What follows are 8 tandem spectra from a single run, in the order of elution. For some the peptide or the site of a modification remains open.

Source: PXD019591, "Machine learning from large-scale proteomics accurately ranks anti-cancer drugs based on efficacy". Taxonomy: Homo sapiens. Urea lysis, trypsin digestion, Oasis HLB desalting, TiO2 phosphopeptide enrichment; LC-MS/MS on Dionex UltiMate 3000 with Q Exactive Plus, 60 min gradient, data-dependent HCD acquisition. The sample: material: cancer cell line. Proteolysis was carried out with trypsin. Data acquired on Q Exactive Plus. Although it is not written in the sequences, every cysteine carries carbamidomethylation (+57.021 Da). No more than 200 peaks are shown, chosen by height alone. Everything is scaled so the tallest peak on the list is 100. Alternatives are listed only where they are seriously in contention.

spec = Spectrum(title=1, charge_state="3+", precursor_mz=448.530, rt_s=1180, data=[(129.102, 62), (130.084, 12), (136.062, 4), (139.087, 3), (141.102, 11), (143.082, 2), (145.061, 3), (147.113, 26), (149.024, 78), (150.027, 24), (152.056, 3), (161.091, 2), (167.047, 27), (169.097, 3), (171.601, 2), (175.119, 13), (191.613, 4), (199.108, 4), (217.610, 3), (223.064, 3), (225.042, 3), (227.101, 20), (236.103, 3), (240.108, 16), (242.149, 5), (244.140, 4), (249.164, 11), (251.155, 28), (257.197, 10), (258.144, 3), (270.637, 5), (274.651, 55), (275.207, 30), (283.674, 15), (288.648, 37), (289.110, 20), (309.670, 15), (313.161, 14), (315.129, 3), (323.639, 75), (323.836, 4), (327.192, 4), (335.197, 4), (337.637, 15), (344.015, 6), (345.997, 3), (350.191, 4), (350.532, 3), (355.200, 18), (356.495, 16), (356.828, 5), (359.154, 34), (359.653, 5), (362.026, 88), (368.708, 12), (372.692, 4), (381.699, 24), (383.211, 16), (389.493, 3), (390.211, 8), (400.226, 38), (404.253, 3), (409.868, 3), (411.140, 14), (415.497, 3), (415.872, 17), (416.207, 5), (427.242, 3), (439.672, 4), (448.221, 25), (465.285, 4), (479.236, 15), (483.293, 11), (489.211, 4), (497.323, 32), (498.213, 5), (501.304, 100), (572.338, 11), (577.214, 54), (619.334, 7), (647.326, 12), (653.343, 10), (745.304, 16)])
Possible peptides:
1. SRS[Phospho]PS[Phospho]PAPEKK [high]
2. S[Phospho]RSPS[Phospho]PAPEKK [very low]
Localization is not certain.
Intensity explained: 36%; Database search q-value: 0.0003; Precursor neutral mass: 1342.568 Da
Peaks accounted for (best match):
147.113 → y(1)
275.207 → y(2)
404.253 → y(3)
501.304 → y(4)
251.155 → y(4)^2
572.338 → y(5)
335.197 → y(6)^2
244.140 → b(2)
411.140 → b(3)
129.102 → y(1)-H2O
130.084 → y(1)-NH3
257.197 → y(2)-H2O
483.293 → y(4)-H2O
242.149 → y(4)-H2O^2
313.161 → b(3)-H3PO4
577.214 → b(5)-H3PO4
289.110 → b(5)-H3PO4^2
337.637 → b(6)-H3PO4^2
745.304 → b(7)-H3PO4
415.872 → precursor-H3PO4^3
355.200 → internal PEK
416.207 → precursor-H3PO4^3 M+1

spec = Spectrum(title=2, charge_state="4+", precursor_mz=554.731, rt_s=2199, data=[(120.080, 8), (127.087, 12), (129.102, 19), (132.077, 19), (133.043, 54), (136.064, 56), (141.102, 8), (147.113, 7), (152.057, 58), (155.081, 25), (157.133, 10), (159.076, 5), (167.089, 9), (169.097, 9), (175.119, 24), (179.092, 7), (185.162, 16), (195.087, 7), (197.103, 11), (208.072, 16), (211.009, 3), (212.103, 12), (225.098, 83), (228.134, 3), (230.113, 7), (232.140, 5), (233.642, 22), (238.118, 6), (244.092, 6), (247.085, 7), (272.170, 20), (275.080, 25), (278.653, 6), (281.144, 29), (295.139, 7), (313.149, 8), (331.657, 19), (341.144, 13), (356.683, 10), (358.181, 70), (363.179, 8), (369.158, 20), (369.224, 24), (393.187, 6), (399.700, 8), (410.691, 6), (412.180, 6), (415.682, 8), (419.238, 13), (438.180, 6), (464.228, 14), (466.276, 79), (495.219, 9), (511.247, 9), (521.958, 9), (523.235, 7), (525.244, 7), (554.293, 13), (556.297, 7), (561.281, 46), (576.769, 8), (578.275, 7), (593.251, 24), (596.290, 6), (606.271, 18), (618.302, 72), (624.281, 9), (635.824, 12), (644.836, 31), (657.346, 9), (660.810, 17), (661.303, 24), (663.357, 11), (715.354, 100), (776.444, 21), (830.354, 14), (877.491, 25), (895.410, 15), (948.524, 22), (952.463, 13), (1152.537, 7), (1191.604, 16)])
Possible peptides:
1. ENHGQADHS[Phospho]PSM[Oxidation]TATHFPR [moderate]
2. ENHGQADHSPS[Phospho]M[Oxidation]TATHFPR [very low]
3. ENHGQADHSPSM[Oxidation]T[Phospho]ATHFPR [very low]
Localization is not certain.
Precursor neutral mass: 2214.895 Da
Peaks accounted for (best match):
175.119 → y(1)
272.170 → y(2)
419.238 → y(3)
278.653 → y(4)^2
657.346 → y(5)
244.092 → b(2)
438.180 → b(4)
120.080 → imm. F

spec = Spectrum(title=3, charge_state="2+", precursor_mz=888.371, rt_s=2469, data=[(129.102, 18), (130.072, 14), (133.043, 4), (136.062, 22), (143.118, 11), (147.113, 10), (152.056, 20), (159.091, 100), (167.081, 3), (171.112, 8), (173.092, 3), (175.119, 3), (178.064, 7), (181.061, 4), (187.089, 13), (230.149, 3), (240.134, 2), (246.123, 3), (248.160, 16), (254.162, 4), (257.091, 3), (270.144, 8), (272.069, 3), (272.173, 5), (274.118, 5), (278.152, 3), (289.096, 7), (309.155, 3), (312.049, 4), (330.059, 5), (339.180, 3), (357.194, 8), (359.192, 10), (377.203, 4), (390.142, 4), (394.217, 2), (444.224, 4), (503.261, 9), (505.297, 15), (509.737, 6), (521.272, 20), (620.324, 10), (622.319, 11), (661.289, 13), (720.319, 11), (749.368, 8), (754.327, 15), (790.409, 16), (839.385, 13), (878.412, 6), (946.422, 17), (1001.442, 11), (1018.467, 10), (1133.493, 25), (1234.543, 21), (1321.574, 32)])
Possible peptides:
1. GLWSTDS[Phospho]AEEDKETK [very high]
Intensity explained: 61%; Precursor neutral mass: 1774.727 Da
Peaks accounted for:
147.113 → y(1)
248.160 → y(2)
377.203 → y(3)
505.297 → y(4)
620.324 → y(5)
749.368 → y(6)
878.412 → y(7)
171.112 → b(2)
357.194 → b(3)
444.224 → b(4)
129.102 → y(1)-H2O
230.149 → y(2)-H2O
359.192 → y(3)-H2O
1018.467 → y(9)-H3PO4
509.737 → y(9)-H3PO4^2
1133.493 → y(10)-H3PO4
1234.543 → y(11)-H3PO4
1321.574 → y(12)-H3PO4
661.289 → y(12)-H3PO4^2
754.327 → y(13)-H3PO4^2
339.180 → b(3)-H2O
143.118 → a(2)
839.385 → precursor-H3PO4^2
246.123 → internal WS-CO
274.118 → internal WS
159.091 → imm. W

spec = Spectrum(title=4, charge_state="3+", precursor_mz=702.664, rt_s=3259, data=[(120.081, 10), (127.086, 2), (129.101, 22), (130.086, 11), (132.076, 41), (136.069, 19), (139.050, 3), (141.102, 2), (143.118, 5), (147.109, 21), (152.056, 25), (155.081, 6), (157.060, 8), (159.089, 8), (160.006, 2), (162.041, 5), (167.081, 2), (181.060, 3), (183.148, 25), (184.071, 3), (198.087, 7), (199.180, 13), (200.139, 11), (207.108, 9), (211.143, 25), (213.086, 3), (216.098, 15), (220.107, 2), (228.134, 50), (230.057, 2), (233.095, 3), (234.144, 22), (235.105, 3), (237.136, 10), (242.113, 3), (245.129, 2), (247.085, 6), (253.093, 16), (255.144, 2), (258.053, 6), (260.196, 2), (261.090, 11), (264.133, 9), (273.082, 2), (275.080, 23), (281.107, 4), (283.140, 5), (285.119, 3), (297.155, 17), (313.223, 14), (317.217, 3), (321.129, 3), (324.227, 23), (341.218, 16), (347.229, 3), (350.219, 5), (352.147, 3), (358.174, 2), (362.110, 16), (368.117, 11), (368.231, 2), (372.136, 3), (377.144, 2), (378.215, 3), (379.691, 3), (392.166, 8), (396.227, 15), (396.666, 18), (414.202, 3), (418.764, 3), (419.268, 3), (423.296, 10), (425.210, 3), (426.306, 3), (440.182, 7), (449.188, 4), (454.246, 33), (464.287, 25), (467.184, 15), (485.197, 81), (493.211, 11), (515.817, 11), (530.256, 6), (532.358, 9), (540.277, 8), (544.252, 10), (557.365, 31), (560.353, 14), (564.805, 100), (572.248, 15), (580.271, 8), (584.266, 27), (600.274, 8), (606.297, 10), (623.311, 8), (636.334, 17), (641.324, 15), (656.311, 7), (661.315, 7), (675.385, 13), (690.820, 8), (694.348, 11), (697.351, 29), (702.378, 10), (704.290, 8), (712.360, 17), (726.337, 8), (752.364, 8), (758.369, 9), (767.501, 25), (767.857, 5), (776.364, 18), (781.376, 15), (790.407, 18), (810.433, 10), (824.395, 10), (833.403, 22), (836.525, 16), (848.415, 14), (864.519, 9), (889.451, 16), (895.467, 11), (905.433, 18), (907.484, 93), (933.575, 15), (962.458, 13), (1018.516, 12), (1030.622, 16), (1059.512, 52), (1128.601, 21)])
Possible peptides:
1. INS[Phospho]VGSTASSSQPLLVHDDV [very low]
2. INSVGSTAS[Phospho]SSQPLLVHDDV [very low]
3. INSVGS[Phospho]TASSSQPLLVHDDV [very low]
4. INSVGSTASS[Phospho]SQPLLVHDDV [very low]
Localization is not certain.
Precursor neutral mass: 2104.970 Da
Peaks accounted for (best match):
485.197 → y(4)
584.266 → y(5)
697.351 → y(6)
810.433 → y(7)
907.484 → y(8)
454.246 → y(8)^2
228.134 → b(2)
467.184 → y(4)-H2O
1018.516 → y(9)-NH3
297.155 → b(3)-H3PO4
396.227 → b(4)-H3PO4
540.277 → b(6)-H3PO4
641.324 → b(7)-H3PO4
712.360 → b(8)-H3PO4
200.139 → a(2)
324.227 → internal PLL
350.219 → internal LVH
368.117 → internal HDD
423.296 → internal PLLV
560.353 → internal PLLVH
675.385 → internal PLLVHD

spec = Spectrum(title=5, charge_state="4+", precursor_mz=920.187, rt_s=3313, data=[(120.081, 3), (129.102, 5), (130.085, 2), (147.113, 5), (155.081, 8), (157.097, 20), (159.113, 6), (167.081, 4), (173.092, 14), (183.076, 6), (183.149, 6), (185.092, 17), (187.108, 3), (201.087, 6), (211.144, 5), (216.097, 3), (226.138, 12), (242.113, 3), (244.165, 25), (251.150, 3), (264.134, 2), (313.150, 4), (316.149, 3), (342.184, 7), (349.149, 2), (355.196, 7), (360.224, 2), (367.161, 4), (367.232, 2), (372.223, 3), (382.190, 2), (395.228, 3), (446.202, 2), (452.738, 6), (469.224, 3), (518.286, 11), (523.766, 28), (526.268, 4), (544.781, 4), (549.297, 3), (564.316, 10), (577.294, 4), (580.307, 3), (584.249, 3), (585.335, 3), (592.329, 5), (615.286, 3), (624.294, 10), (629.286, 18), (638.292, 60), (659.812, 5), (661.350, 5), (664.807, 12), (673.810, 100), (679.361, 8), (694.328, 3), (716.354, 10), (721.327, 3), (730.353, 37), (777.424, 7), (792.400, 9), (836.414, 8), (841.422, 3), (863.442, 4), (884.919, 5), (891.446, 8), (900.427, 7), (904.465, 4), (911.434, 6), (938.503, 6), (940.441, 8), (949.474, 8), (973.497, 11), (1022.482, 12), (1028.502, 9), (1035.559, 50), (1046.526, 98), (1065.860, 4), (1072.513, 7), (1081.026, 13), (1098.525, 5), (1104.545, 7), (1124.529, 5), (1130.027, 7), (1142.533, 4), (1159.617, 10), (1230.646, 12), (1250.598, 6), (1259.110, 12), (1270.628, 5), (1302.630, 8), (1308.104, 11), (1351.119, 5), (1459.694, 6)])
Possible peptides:
1. EAPSPLMIHSPQMSQFQSLTHQS[Phospho]PPQQNVQPK [moderate]
2. EAPSPLMIHSPQMSQFQS[Phospho]LTHQSPPQQNVQPK [very low]
3. EAPSPLMIHSPQMSQFQSLT[Phospho]HQSPPQQNVQPK [very low]
Localization is not certain.
Precursor neutral mass: 3676.719 Da
Peaks accounted for (best match):
147.113 → y(1)
244.165 → y(2)
372.223 → y(3)
585.335 → y(5)
938.503 → y(8)
1035.559 → y(9)
518.286 → y(9)^2
884.919 → y(15)^2
1022.482 → y(17)^2
1130.027 → y(19)^2
1308.104 → y(22)^2
1098.525 → y(28)^3
201.087 → b(2)
129.102 → y(1)-H2O
130.085 → y(1)-NH3
355.196 → y(3)-NH3
940.441 → y(16)-NH3^2
973.497 → y(17)-H3PO4^2
1259.110 → y(22)-H3PO4^2
1302.630 → y(23)-H3PO4^2
183.076 → b(2)-H2O
367.161 → b(4)-H2O
577.294 → b(6)-H2O
1270.628 → b(12)-H2O
173.092 → a(2)
313.150 → internal SPQ
342.184 → internal PLM
382.190 → internal MIH
395.228 → internal PSPL
469.224 → internal MIHS
526.268 → internal PSPLM
592.329 → internal PLMIH
679.361 → internal PLMIHS
120.081 → imm. F

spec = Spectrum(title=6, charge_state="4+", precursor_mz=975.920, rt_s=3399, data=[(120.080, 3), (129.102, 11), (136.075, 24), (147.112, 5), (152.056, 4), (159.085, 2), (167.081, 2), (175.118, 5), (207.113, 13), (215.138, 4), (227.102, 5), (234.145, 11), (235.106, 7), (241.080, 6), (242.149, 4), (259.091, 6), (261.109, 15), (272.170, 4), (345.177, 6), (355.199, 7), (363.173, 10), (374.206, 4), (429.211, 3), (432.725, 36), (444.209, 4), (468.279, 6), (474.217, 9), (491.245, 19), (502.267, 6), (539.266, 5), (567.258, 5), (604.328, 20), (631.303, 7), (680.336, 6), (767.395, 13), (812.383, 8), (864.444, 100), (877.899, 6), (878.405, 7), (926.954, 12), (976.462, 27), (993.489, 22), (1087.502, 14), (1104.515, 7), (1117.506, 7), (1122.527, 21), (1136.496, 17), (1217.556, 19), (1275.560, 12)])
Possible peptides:
1. YAQGFLPEKLPQQDHTTT[Phospho]TDS[Phospho]EMEEPYLQESK [very low]
2. YAQGFLPEKLPQQDHTT[Phospho]TTDS[Phospho]EMEEPYLQESK [very low]
3. YAQGFLPEKLPQQDHT[Phospho]TTTDS[Phospho]EMEEPYLQESK [very low]
4. YAQGFLPEKLPQQDHTTTT[Phospho]DS[Phospho]EMEEPYLQESK [very low]
Localization is not certain.
Precursor neutral mass: 3899.651 Da
Peaks accounted for (best match):
147.112 → y(1)
234.145 → y(2)
491.245 → y(4)
604.328 → y(5)
767.395 → y(6)
864.444 → y(7)
432.725 → y(7)^2
993.489 → y(8)
1122.527 → y(9)
235.106 → b(2)
567.258 → b(5)
680.336 → b(6)
129.102 → y(1)-H2O
345.177 → y(3)-H2O
474.217 → y(4)-NH3
1104.515 → y(9)-H2O
1275.560 → b(22)-H3PO4^2
207.113 → a(2)
227.102 → internal PE
241.080 → internal EE-H2O
242.149 → internal LQ
259.091 → internal EE
355.199 → internal PEK
374.206 → internal PYL
468.279 → internal LPEK
502.267 → internal PYLQ
631.303 → internal PYLQE
120.080 → imm. F
136.075 → imm. Y

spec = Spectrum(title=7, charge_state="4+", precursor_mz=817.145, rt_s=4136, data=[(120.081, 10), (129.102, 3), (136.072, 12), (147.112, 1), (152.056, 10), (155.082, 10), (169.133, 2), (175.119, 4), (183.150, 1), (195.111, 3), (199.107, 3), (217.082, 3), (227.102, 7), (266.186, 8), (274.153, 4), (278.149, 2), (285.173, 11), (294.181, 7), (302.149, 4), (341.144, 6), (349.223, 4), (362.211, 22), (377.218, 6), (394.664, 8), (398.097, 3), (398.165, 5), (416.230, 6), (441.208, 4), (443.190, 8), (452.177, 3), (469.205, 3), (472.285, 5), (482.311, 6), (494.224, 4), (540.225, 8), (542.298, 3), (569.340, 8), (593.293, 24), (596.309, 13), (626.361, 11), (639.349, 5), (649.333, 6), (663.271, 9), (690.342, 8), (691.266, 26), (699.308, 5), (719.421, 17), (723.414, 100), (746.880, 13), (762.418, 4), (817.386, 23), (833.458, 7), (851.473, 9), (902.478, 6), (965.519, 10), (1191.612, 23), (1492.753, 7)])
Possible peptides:
1. SET[Phospho]PPVPPPPPYLASYPGFPENGAPGPPISR [moderate]
2. S[Phospho]ETPPVPPPPPYLASYPGFPENGAPGPPISR [very low]
Localization is not certain.
Precursor neutral mass: 3264.551 Da
Peaks accounted for (best match):
175.119 → y(1)
472.285 → y(4)
569.340 → y(5)
285.173 → y(5)^2
626.361 → y(6)
723.414 → y(7)
362.211 → y(7)^2
851.473 → y(9)
965.519 → y(10)
1191.612 → y(12)
596.309 → y(12)^2
1492.753 → y(15)
746.880 → y(15)^2
217.082 → b(2)
398.097 → b(3)
691.266 → b(6)
833.458 → y(9)-H2O
494.224 → b(5)-H3PO4
593.293 → b(6)-H3PO4
690.342 → b(7)-H3PO4
663.271 → a(6)
155.082 → internal PG
195.111 → internal PP
199.107 → internal PE-CO
227.102 → internal PE
294.181 → internal PPV
302.149 → internal PGF
341.144 → internal PEN
398.165 → internal PENG
469.205 → internal PENGA
542.298 → internal PPYLA
639.349 → internal PPPYLA
649.333 → internal PPPPPY
120.081 → imm. F

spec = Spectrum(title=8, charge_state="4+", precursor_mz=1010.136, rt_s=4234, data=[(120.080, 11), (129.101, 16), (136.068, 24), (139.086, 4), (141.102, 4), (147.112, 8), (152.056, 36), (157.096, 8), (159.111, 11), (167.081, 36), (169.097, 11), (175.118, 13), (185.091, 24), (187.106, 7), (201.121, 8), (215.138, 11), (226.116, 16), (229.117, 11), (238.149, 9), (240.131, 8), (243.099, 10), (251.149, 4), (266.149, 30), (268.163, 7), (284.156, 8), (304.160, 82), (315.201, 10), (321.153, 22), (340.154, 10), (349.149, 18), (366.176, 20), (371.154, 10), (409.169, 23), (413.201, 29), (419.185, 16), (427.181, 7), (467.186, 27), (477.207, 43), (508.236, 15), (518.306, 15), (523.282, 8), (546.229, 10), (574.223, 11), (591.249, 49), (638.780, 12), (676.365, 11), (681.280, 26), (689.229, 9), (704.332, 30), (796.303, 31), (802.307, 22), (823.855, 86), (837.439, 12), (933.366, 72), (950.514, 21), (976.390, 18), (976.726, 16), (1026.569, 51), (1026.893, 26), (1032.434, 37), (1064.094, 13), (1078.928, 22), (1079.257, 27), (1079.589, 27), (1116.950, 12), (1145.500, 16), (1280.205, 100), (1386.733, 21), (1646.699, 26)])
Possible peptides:
1. [Acetyl]-AEPSVESS[Phospho]S[Phospho]PGGSATSDDHEFDPSADMLVHDFDDER [very low]
2. [Acetyl]-AEPSVESSS[Phospho]PGGSATS[Phospho]DDHEFDPSADMLVHDFDDER [very low]
3. [Acetyl]-AEPSVESSS[Phospho]PGGS[Phospho]ATSDDHEFDPSADMLVHDFDDER [very low]
4. [Acetyl]-AEPSVES[Phospho]SS[Phospho]PGGSATSDDHEFDPSADMLVHDFDDER [very low]
Localization is not certain.
Precursor neutral mass: 4036.515 Da
Peaks accounted for (best match):
175.118 → y(1)
304.160 → y(2)
419.185 → y(3)
681.280 → y(5)
796.303 → y(6)
933.366 → y(7)
467.186 → y(7)^2
1032.434 → y(8)
638.780 → y(10)^2
1646.699 → y(14)
823.855 → y(14)^2
243.099 → b(2)
340.154 → b(3)
427.181 → b(4)
409.169 → b(4)-H2O
508.236 → b(5)-H2O
371.154 → internal DPSA
413.201 → internal EPSV
120.080 → imm. F